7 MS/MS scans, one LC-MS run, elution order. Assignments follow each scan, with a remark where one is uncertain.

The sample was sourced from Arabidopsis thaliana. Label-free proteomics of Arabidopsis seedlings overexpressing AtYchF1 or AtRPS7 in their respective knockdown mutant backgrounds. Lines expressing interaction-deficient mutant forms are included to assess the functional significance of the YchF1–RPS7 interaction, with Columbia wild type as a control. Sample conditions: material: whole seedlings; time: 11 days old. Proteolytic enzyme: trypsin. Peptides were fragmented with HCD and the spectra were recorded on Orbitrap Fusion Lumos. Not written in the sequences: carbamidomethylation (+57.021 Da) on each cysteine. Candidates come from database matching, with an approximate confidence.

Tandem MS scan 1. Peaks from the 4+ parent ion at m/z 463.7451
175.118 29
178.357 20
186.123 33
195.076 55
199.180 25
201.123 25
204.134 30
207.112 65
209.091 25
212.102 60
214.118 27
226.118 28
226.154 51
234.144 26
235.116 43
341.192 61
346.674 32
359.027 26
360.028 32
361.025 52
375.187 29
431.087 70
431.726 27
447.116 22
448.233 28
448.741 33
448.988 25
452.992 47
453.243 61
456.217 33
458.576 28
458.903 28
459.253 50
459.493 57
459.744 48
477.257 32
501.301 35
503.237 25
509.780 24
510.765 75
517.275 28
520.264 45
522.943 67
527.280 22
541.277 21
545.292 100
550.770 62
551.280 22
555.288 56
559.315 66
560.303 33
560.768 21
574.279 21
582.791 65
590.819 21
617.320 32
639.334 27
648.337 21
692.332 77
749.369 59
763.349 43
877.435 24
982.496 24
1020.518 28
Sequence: (carb)-NKPHVNVGTIGHVDHGK
ID confidence: low
Alternatives: NK(carb)PHVNVGTIGHVDHGK (very low)
Too few site-determining ions to place the modification firmly.
Ion assignments under the best match:
y(2)	204.13
y(3)	341.19
y(4)	456.22
y(5)	555.29
y(6)++	346.67
y(7)	749.37
y(7)++	375.19
y(8)++	431.73
y(10)	1020.52
y(10)++	510.77
y(11)++	560.30
y(12)++	617.32
y(15)+++	522.94
b(4)	520.26
b(5)+++	207.11
y(2)-H2O	186.12
b(4)-NH3	503.24
precursor-NH3++++	459.49
precursor-NH3++++ isotope	459.74

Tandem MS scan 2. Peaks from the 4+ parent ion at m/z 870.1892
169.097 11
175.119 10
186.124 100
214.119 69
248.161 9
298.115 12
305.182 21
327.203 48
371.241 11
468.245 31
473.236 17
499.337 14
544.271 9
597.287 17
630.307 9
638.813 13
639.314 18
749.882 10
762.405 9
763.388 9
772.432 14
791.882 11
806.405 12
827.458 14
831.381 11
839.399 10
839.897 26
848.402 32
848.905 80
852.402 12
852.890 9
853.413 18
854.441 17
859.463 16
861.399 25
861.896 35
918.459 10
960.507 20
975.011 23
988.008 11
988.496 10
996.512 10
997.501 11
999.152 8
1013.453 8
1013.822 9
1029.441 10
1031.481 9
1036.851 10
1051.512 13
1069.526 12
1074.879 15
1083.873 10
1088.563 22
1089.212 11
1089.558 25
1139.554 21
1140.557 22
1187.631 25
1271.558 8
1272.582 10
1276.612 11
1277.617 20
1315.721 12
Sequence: unknown

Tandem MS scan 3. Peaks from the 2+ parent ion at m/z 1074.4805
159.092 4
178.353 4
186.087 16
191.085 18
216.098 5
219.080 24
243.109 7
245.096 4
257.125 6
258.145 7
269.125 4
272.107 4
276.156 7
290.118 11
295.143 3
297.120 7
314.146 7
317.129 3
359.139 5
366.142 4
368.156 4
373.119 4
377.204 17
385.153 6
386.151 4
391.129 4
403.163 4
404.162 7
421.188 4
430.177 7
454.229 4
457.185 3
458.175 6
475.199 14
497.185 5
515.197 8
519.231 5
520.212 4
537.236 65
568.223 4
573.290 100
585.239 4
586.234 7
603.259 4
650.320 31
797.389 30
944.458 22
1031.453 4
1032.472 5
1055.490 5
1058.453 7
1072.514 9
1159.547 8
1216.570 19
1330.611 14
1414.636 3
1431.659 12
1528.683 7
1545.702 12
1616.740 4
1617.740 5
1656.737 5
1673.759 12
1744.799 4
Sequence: SMANAGANTNGSQFFICTEK
ID confidence: very high
Ion assignments:
y(2)	276.16
y(3)	377.20
y(4)	537.24
y(5)	650.32
y(6)	797.39
y(7)	944.46
y(8)	1072.51
y(9)	1159.55
y(10)	1216.57
y(11)	1330.61
y(12)	1431.66
y(13)	1545.70
y(14)	1616.74
y(15)	1673.76
y(16)	1744.80
b(2)	219.08
b(3)	290.12
b(4)	404.16
b(5)	475.20
b(7)	603.26
y(2)-H2O	258.15
y(4)-NH3	520.21
y(8)-NH3	1055.49
y(12)-NH3	1414.64
y(13)-NH3	1528.68
y(15)-NH3	1656.74
b(3)-H2O	272.11
b(4)-H2O	386.15
b(5)-H2O	457.19
b(5)-NH3	458.18
b(6)-NH3	515.20
b(7)-NH3	586.23
a(2)	191.09
AN internal	186.09
NT internal	216.10
NAG internal	243.11
ANA internal	257.13
FF internal	295.14
ANAG internal	314.15
MAN internal	317.13
CTE-H2O internal	373.12
CTE internal	391.13
y(14) isotope	1617.74

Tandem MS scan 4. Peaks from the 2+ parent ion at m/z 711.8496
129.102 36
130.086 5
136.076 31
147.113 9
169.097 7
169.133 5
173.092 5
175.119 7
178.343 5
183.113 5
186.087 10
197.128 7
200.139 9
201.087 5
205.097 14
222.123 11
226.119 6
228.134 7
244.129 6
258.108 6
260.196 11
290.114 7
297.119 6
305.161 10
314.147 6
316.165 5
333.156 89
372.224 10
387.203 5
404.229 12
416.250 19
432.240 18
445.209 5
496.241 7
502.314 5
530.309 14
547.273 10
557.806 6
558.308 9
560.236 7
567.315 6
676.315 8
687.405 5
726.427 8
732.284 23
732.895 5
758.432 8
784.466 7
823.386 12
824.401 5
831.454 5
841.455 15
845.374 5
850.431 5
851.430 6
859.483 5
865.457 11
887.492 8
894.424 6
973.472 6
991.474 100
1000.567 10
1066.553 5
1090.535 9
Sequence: FGQVPAFEDGDLK
ID confidence: very high
Ion assignments:
y(1)	147.11
y(2)	260.20
y(5)	547.27
y(6)	676.32
y(7)	823.39
y(8)	894.42
y(9)	991.47
y(9)++	496.24
y(10)	1090.54
b(2)	205.10
b(3)	333.16
y(1)-H2O	129.10
y(1)-NH3	130.09
y(9)-H2O	973.47
a(3)	305.16
PA internal	169.10
VP-CO internal	169.13
GQ internal	186.09
VP internal	197.13
QV-CO internal	200.14
QV internal	228.13
PAF internal	316.17
PAFE internal	445.21
PAFED internal	560.24

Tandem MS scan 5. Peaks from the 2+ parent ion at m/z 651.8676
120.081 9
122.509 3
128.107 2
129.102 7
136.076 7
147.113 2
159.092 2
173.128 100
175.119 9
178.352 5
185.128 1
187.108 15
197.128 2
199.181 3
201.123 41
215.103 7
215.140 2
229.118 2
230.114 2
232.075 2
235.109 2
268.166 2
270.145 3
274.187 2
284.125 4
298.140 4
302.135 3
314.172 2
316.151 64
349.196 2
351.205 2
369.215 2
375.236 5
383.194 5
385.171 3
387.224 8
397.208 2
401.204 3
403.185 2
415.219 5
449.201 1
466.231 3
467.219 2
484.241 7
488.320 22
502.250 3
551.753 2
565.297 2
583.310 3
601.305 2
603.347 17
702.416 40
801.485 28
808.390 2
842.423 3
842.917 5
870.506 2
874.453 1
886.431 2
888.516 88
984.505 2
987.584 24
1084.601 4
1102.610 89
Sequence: TVDVSVVDLTVR
ID confidence: very high
Ion assignments:
y(1)	175.12
y(2)	274.19
y(3)	375.24
y(4)	488.32
y(5)	603.35
y(6)	702.42
y(7)	801.49
y(8)	888.52
y(9)	987.58
y(10)	1102.61
b(2)	201.12
b(3)	316.15
b(4)	415.22
b(5)	502.25
y(8)-H2O	870.51
y(10)-H2O	1084.60
b(3)-H2O	298.14
b(4)-H2O	397.21
b(5)-H2O	484.24
b(6)-H2O	583.31
a(2)	173.13
a(4)	387.22
VS internal	187.11
LT-H2O internal	197.13
VD internal	215.10
LT internal	215.14
DL internal	229.12
DVS-H2O internal	284.13
DVS internal	302.14
VDV internal	314.17
VDVS internal	401.20

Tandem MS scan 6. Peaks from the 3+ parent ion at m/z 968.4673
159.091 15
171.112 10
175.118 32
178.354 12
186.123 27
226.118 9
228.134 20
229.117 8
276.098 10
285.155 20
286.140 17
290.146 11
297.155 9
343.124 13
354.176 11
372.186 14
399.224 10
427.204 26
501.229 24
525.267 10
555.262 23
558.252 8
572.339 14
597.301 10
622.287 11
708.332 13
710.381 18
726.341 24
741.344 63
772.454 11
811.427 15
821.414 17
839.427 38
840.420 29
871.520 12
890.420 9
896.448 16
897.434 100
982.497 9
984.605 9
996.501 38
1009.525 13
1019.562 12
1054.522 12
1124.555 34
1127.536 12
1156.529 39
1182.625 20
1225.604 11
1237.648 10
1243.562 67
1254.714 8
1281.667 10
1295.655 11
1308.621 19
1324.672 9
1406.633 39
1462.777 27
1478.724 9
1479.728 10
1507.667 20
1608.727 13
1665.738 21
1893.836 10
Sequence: SGK(carb)GEGPAIGIDLGTTYSCVGVWQHDR
ID confidence: low
Alternatives: (carb)-SGKGEGPAIGIDLGTTYSCVGVWQHDR (low)
Too few site-determining ions to place the modification firmly.
Ion assignments under the best match:
y(1)	175.12
y(2)	290.15
y(3)	427.20
y(4)	555.26
y(5)	741.34
y(8)	996.50
y(9)	1156.53
y(10)	1243.56
y(10)++	622.29
y(11)	1406.63
y(12)	1507.67
y(13)	1608.73
y(14)	1665.74
y(16)	1893.84
y(20)++	1124.56
b(9)	840.42
b(10)	897.43
b(14)	1295.66
b(16)-H2O	1479.73
IG internal	171.11
GPA internal	226.12
ID internal	229.12
GID internal	286.14
IGID internal	399.22
immonium W	159.09

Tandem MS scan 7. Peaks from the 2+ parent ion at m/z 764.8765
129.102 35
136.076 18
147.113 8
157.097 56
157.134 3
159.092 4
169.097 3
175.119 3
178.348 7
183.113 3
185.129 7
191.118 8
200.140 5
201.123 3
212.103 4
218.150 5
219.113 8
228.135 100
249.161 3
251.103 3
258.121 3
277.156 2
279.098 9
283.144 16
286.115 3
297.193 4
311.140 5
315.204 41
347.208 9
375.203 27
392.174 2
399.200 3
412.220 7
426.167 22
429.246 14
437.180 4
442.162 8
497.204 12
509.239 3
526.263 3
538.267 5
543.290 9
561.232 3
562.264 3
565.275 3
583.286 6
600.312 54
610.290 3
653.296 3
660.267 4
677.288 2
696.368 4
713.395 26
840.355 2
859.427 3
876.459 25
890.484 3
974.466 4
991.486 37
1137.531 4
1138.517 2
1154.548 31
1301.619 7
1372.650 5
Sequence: (carb)-LAFYDYIGNNPAK
ID confidence: high
Ion assignments:
y(1)	147.11
y(2)	218.15
y(3)	315.20
y(4)	429.25
y(5)	543.29
y(6)	600.31
y(7)	713.40
y(8)	876.46
y(9)	991.49
y(10)	1154.55
y(11)	1301.62
y(12)	1372.65
b(1)	157.10
b(2)	228.14
b(3)	375.20
b(4)	538.27
b(5)	653.30
y(2)-NH3	201.12
y(3)-H2O	297.19
y(4)-NH3	412.22
y(5)-NH3	526.26
y(6)-NH3	583.29
y(7)-NH3	696.37
y(8)-NH3	859.43
y(9)-NH3	974.47
y(10)-NH3	1137.53
a(1)	129.10
a(2)	200.14
a(3)	347.21
PA internal	169.10
AF-CO internal	191.12
NP internal	212.10
AF internal	219.11
YI-CO internal	249.16
YD-CO internal	251.10
YI internal	277.16
YD internal	279.10
FY-CO internal	283.14
GNN internal	286.12
FY internal	311.14
IGNN internal	399.20
FYD internal	426.17
YDY internal	442.16
AFYD internal	497.20
immonium Y	136.08